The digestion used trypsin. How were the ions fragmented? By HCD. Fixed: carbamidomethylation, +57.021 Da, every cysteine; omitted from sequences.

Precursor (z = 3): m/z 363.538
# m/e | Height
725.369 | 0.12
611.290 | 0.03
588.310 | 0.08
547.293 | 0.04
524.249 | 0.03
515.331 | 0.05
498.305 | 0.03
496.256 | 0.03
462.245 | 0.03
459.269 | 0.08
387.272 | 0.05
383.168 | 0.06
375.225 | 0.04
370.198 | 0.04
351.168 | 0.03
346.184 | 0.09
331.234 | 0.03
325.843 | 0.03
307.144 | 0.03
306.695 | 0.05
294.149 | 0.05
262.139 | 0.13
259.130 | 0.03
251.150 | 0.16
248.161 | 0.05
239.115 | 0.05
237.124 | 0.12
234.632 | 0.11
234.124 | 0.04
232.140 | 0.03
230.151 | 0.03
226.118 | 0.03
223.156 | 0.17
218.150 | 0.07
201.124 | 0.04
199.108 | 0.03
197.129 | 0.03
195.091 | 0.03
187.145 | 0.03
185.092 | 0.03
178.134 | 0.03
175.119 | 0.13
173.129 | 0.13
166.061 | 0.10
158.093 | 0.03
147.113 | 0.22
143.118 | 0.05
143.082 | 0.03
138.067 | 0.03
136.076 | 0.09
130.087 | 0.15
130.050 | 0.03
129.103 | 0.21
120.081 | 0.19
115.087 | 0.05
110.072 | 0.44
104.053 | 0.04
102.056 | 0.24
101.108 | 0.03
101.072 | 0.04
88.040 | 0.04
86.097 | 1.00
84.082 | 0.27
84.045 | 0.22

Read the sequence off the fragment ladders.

Precursor (3+) at m/z 363.538: neutral mass 1087.592 Da.

y ladder from the C-terminus, baseline water + proton = 19.018:
y1 175.119: +156.101 = R
y2 232.140: +57.021 = G
y3 346.184: +114.044 = N
y4 459.269: +113.085 = L/I
y5 588.310: +129.041 = E
y6 725.369: +137.059 = H
Last y ion to MH+: 363.23 = a gap of unknown composition

Combined: <363.23>HELNGR. These steps give only the mass of each gap. I and L are not distinguished.

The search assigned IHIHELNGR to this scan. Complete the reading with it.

- IHI: calculated 363.227, observed 363.23
Whole peptide: calculated 1087.589 Da, measured 1087.592.

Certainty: 0.99
Fragment ions:
mz,ion
84.045,imm(E-H2O)
86.097,imm(L/I)
102.056,imm(E)
110.072,imm(H)
158.093,y(1)-NH3
175.119,y(1)
223.156,a(2)
232.140,y(2)
251.150,b(2)
325.843,y(8)³⁺
346.184,y(3)
459.269,y(4)
588.310,y(5)
725.369,y(6)